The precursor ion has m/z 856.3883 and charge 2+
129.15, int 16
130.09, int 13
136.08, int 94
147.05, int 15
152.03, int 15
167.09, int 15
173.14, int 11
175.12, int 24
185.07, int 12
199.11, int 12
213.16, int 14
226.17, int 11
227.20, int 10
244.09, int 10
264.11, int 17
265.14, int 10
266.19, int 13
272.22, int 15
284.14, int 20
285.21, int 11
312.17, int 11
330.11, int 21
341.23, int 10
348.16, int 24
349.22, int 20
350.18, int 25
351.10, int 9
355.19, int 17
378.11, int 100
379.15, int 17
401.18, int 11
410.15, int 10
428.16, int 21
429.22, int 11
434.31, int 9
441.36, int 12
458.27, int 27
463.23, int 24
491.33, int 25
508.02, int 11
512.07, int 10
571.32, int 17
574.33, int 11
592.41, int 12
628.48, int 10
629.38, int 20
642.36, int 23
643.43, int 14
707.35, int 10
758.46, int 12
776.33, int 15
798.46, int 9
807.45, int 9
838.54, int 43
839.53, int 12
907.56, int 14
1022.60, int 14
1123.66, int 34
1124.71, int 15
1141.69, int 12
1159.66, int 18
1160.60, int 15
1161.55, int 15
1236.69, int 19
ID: (-17.03)-QEHLTDS(+79.97)PVALGPER
Certainty: 98%
Modifications: cyclisation to pyroglutamate on the N-terminus and phosphorylation on S7
Chemical formula: C70H111N20O28P
Theoretical neutral mass: 1710.7614 Da
Bonds covered: 10 of 14
Taxon: Mus musculus
Residues the ladder does not order: Q1-H3, P8-V9, P13-E14
Labelled peaks:
175.12 y1
213.16 a2
350.18 a3
378.11 b3
379.15 b3 13C
401.18 y3
458.27 y4
463.23 a4
491.33 b4
571.32 y5
574.33 b5-H2O
592.41 b5
642.36 y6
707.35 b6
776.33 b7-H3PO4
807.45 parent-H3PO4^2+
838.54 y8
839.53 y8 13C
907.56 y9-H3PO4
1022.60 y10-H3PO4
1123.66 y11-H3PO4
1124.71 y11-H3PO4 13C
1236.69 y12-H3PO4

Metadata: Source organism: Mus musculus. Acquired on Orbitrap Fusion Lumos. Expect fragment mass errors of up to 0.5 m/z.